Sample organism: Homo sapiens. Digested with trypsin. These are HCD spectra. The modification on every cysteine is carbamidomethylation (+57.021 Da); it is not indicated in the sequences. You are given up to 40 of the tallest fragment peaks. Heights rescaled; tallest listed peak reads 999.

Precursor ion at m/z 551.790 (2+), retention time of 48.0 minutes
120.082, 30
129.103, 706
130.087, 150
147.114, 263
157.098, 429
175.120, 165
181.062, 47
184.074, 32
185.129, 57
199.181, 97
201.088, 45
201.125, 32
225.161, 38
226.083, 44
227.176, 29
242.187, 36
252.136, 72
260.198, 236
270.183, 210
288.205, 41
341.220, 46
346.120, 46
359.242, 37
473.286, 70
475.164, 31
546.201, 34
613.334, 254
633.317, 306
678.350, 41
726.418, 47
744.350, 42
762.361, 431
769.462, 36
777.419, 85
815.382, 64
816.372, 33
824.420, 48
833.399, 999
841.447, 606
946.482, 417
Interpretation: (carb)-IIAECNAIR [very strong]
Calculated mass: 1101.5601 Da; Intensity explained: 65%; Protein match: Catenin alpha-3 (CTNNA3, Q9UI47); Taxon: Homo sapiens; Precursor neutral mass: 1101.565 Da; Order not fixed by the main ion series: none
What each peak is:
- y7, 833.399
- a1, 129.103
- y6, 762.361
- b1, 157.098
- y8, 946.482
- y5, 633.317
- b2, 270.183
- y1, 175.120
- y4, 473.286
- b7, 815.382
- internal IA, 185.129
- b3, 341.220
- internal CNA, 346.120
- internal AE, 201.088
- y6-H2O, 744.350
- y2, 288.205
- y3, 359.242
- a2, 242.187
- y7-NH3, 816.372
- internal AECN, 475.164